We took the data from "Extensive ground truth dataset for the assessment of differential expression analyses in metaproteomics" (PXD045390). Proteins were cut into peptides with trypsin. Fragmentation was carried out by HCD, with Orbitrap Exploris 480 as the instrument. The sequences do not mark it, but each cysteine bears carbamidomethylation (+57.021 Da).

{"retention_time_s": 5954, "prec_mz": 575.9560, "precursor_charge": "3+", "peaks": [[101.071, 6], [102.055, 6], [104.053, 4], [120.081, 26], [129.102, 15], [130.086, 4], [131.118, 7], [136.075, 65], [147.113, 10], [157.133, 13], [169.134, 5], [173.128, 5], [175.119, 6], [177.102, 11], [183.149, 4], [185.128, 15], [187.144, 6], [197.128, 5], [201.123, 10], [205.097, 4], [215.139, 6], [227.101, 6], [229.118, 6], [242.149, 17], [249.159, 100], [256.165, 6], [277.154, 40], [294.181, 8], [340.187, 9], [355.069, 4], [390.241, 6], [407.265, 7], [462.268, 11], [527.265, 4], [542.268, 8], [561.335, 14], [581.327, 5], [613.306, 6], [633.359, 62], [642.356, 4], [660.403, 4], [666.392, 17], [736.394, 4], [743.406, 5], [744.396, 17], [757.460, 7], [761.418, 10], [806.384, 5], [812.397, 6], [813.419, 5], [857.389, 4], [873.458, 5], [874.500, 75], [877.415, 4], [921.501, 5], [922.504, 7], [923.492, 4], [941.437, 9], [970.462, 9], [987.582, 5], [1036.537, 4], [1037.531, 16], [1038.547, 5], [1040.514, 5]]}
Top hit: IALQGTEAEGM(ox)SNLFK at M+1 0.90
Theoretical neutral mass: 1723.8451 Da | Share of listed intensity explained: 22% | Bond coverage: 7 of 15
Fragment assignments:
101.07 → Q immonium
102.06 → E immonium
104.05 → M immonium
120.08 → F immonium
129.10 → y1-H2O
130.09 → y1-NH3
147.11 → y1
157.13 → a2
185.13 → b2
277.15 → y2-NH3
294.18 → y2
390.24 → y3-NH3
407.27 → y3
806.38 → y15++
812.40 → y7
941.44 → y8
Another precursor seems to contribute: YILQPEIFK [z=2] - y5 633.36, b6 744.40, y6 761.42, y7 874.50, y8 987.58